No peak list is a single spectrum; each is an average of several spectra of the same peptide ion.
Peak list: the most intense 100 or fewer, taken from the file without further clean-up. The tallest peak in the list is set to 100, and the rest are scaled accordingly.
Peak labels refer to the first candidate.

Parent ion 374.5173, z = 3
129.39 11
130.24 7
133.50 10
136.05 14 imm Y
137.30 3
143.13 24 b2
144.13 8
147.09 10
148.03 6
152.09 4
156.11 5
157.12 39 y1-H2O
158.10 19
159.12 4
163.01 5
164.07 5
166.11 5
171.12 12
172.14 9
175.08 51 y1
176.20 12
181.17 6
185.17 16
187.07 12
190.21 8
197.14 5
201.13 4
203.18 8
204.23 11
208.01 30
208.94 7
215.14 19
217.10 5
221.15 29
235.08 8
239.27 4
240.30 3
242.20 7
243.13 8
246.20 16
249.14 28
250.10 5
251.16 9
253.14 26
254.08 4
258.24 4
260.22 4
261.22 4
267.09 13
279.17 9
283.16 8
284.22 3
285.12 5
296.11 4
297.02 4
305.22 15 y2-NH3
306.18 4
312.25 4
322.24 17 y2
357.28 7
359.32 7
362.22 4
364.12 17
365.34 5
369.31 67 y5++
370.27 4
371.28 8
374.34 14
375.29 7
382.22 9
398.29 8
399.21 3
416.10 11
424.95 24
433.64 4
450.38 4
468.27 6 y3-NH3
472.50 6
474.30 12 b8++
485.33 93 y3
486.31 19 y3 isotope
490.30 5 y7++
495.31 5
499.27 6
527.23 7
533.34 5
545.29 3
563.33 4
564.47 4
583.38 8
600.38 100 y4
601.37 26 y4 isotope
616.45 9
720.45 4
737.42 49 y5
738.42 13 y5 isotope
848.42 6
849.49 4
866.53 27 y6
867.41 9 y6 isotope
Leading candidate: AALEHDYFR
Est. probability: 0.99
PTMs: none
Molecular formula: C51H72N14O15
Matched intensity: 46%
Cleavages seen: 7 of 8

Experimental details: In terms of species, the sample is from Zea mays. Fragmentation type: HCD. Expect fragment mass errors of up to 0.5 m/z.